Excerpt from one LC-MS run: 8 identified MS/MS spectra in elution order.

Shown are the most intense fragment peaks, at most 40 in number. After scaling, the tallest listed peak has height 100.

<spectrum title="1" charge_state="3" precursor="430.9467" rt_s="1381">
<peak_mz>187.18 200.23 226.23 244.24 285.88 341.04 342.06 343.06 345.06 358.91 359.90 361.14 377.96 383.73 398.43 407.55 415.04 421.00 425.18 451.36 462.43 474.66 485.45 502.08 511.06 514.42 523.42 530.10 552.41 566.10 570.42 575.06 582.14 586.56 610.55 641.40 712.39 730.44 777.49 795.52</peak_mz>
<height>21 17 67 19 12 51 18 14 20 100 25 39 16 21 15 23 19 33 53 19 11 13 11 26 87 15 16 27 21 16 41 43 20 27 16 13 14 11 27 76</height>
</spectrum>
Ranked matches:
1) AAKPKPKPKTPK | 99%
Elemental formula: C60H107N17O14
Explained intensity: 54%
From protein: Histone H1.2-like (LOC110088264, A0A6J0V3M5)
Location: 202-213
Order not shown by the fragments: P6-K7, P8-K9, P11-K12
Fragment assignments: 226.23 = y2-H2O; 244.24 = y2; 285.88 = y5^2; 341.04 = y9^3 or y6-H2O^2; 345.06 = y3; 361.14 = b7^2; 383.73 = y10^3; 398.43 = y7^2; 407.55 = y11^3; 425.18 = prec-H2O^3; 462.43 = y8^2; 511.06 = y9^2; 552.41 = y5-H2O; 570.42 = y5; 575.06 = y10^2; 610.55 = y11^2; 795.52 = y7

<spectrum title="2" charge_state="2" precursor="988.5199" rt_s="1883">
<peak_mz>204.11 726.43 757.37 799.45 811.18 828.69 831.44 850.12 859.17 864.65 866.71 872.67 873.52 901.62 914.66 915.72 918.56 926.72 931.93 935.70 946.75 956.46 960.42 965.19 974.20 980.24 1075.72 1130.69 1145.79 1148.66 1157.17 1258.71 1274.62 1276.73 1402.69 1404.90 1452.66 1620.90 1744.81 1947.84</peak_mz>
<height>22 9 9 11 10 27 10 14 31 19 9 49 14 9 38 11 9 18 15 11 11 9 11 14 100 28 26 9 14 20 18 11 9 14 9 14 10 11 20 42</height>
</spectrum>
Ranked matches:
1) INQSEKQSTEEQSKVIK | 99%
Elemental formula: C82H142N24O32
Explained intensity: 27%
From protein: Sorbin and SH3 domain-containing protein 1 isoform X1 (SORBS1, A0ABM5FZZ8)
Location: 596-612
Order not shown by the fragments: I1-Q3, S4-E5, S8-T9, S13-V15, I16-K17
Fragment assignments: 811.18 = y14^2; 828.69 = b7; 831.44 = y7; 859.17 = b15^2; 960.42 = y8; 1130.69 = y10-H2O; 1145.79 = b10; 1148.66 = y10; 1258.71 = y11-H2O; 1274.62 = b11; 1276.73 = y11; 1402.69 = b12; 1404.90 = y12; 1620.90 = y14

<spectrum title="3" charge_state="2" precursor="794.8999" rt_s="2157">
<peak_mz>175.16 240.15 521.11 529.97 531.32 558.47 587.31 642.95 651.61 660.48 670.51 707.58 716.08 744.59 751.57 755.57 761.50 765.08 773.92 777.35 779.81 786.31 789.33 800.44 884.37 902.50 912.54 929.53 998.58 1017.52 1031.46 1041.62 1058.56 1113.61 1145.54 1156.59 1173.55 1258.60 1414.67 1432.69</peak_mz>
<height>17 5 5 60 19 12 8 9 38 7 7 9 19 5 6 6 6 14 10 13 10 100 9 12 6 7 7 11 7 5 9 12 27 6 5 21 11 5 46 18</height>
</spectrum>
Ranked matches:
1) SAEKDEEIENIRR | 99%
Elemental formula: C64H109N21O26
Explained intensity: 79%
From protein: Myosin-15 isoform X1 (MYH15, A0ABM5FX89)
Location: 1576-1588
Order not shown by the fragments: none
Fragment assignments: 175.16 = y1; 529.97 = y8^2; 531.32 = b5; 558.47 = y4; 587.31 = y9^2; 651.61 = y10^2; 660.48 = b6; 670.51 = y5-NH3; 716.08 = y11^2; 751.57 = y12^2; 786.31 = prec-H2O^2; 789.33 = b7; 800.44 = y6; 884.37 = b8-H2O; 902.50 = b8; 912.54 = y7-NH3; 929.53 = y7; 1031.46 = b9; 1041.62 = y8-NH3; 1058.56 = y8; 1145.54 = b10; 1156.59 = y9-NH3; 1173.55 = y9; 1258.60 = b11; 1414.67 = b12

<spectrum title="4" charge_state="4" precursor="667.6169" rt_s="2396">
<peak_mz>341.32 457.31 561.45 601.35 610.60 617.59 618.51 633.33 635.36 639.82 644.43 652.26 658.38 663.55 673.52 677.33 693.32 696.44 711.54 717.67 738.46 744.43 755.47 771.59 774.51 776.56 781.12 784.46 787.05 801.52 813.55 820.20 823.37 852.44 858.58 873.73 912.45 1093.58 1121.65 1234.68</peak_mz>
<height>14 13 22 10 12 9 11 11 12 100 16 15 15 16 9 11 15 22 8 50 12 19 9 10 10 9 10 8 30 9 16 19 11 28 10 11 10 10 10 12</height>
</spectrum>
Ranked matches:
1) IPVKFEAHAQIPPSEAKKPEEPPK | 99%
Elemental formula: C123H195N31O35
Explained intensity: 44%
From protein: Heat shock protein beta-1 (HSPB1, A0A6J0UIY8)
Location: 190-213
Order not shown by the fragments: F5-H8, A9-Q10, P12-E15, P19-E21, P22-K24
Fragment assignments: 341.32 = y3; 561.45 = b10^2; 652.26 = y18^3 or b18-H2O^3; 663.55 = prec-H2O^4; 696.44 = y6; 717.67 = y13^2; 744.43 = y20^3; 787.05 = y21^3; 820.20 = y22^3; 823.37 = b15^2; 852.44 = y23^3; 858.58 = b16^2; 873.73 = y16^2; 1121.65 = b10; 1234.68 = b11

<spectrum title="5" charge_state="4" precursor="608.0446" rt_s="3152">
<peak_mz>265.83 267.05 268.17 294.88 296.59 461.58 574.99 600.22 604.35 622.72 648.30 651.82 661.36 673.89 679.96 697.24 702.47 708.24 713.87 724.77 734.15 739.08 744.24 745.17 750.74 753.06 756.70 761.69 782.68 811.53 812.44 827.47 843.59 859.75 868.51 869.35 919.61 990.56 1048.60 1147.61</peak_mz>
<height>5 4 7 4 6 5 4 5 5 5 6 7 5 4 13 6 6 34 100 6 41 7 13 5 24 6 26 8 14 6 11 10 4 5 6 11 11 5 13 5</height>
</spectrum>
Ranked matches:
1) YETGDKNGVGNFVEHMAFKGTK | 90%
Elemental formula: C107H161N29O34S
Explained intensity: 14%
From protein: Cytochrome b-c1 complex subunit 1, mitochondrial (UQCRC1, A0A6J0TZD8)
Location: 83-104
Order not shown by the fragments: Y1-K6, G8-N11, M16-K22
Fragment assignments: 648.30 = y11^2; 782.68 = y7; 811.53 = y15^2; 859.75 = y16-H2O^2; 868.51 = y16^2; 919.61 = y8; 1048.60 = y9; 1147.61 = y10

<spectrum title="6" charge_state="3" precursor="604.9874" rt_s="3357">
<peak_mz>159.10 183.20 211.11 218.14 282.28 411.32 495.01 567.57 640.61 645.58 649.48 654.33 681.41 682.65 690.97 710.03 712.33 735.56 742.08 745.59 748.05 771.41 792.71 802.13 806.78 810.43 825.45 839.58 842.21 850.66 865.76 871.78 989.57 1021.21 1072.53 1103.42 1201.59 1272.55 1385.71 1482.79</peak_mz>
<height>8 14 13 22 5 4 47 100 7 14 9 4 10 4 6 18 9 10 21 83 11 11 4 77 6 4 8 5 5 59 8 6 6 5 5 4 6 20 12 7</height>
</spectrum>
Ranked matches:
1) IPLAEWDARISEVDAK | 99%
Elemental formula: C81H129N21O26
Explained intensity: 72%
From protein: Cytochrome b-c1 complex subunit 1, mitochondrial (UQCRC1, A0A6J0TZD8)
Location: 425-440
Order not shown by the fragments: A8-D14, A15-K16
Fragment assignments: 159.10 = imm. W; 183.20 = a2; 211.11 = b2; 218.14 = y2; 495.01 = y9^2; 567.57 = y15^3; 645.58 = y11^2; 710.03 = y12^2; 745.59 = y13^2; 802.13 = y14^2; 825.45 = b7; 850.66 = y15^2; 1103.42 = y10; 1272.55 = y11-NH3

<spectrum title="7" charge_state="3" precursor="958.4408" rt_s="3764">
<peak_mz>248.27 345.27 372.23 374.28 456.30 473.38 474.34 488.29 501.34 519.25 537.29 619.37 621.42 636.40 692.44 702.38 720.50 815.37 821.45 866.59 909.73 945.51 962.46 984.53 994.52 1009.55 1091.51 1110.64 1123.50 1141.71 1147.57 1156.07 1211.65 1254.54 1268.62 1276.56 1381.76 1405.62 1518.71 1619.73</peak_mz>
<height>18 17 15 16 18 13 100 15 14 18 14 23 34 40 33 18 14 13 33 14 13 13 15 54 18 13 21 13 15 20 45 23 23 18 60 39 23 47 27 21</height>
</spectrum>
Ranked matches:
1) YKNMVPFENMTLEEYYEAFPETK | 99%
Elemental formula: C132H189N27O41S2
Explained intensity: 66%
From protein: ATP synthase subunit d, mitochondrial (ATP5PD, A0A6J0UPL3)
Location: 122-144
Order not shown by the fragments: Y1-M4, P6-E8, P20-E21, T22-K23
Fragment assignments: 248.27 = y2; 456.30 = y4-H2O; 474.34 = y4; 519.25 = b4-H2O; 537.29 = b4; 619.37 = b5-NH3; 621.42 = y5; 636.40 = b5; 692.44 = y6; 821.45 = y7; 945.51 = b15^2; 984.53 = y8; 1009.55 = b8; 1091.51 = b17^2; 1110.64 = y18-H2O^2; 1123.50 = b9; 1147.57 = y9; 1254.54 = b10; 1276.56 = y10; 1405.62 = y11; 1518.71 = y12; 1619.73 = y13

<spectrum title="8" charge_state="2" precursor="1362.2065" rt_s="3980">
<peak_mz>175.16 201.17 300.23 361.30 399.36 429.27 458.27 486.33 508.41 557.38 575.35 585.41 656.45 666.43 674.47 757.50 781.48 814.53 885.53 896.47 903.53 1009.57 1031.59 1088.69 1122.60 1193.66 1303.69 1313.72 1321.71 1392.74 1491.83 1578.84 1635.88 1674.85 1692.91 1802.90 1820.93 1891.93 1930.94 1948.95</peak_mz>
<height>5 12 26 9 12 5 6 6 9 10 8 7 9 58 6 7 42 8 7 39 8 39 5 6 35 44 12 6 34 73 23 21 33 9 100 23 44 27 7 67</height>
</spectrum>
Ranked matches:
1) TVVVFGATGAQGGSVAQALLDDGTFSVR | 99%
Elemental formula: C119H191N33O40
Explained intensity: 97%
From protein: NmrA-like family domain-containing protein 1 (LOC110091286, A0ABM5FIF1)
Location: 8-35
Order not shown by the fragments: T1-V2, F5-A7, G23-T24, S26-V27
Fragment assignments: 175.16 = y1; 201.17 = b2; 300.23 = b3; 361.30 = y3; 399.36 = b4; 508.41 = y4; 575.35 = a6; 585.41 = b6-H2O; 656.45 = b7-H2O; 666.43 = y6; 674.47 = b7; 757.50 = b8-H2O; 781.48 = y7; 814.53 = b9-H2O; 885.53 = b10-H2O; 896.47 = y8; 903.53 = b10; 1009.57 = y9; 1031.59 = b11; 1088.69 = b12; 1122.60 = y10; 1193.66 = y11; 1303.69 = y12-H2O; 1313.72 = b15-H2O; 1321.71 = y12; 1392.74 = y13; 1491.83 = y14; 1578.84 = y15; 1635.88 = y16; 1674.85 = y17-H2O; 1692.91 = y17; 1802.90 = y18-H2O; 1820.93 = y18; 1891.93 = y19; 1930.94 = y20-H2O; 1948.95 = y20

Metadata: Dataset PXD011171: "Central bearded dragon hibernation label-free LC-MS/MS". Sample species: Pogona vitticeps. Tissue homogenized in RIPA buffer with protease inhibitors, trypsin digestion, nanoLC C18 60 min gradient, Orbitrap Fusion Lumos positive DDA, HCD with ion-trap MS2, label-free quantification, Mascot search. Proteins were proteolysed with trypsin. The experiment used Orbitrap Fusion Lumos as its mass spectrometer. Fragment masses are of low resolution, good to about 0.5 m/z.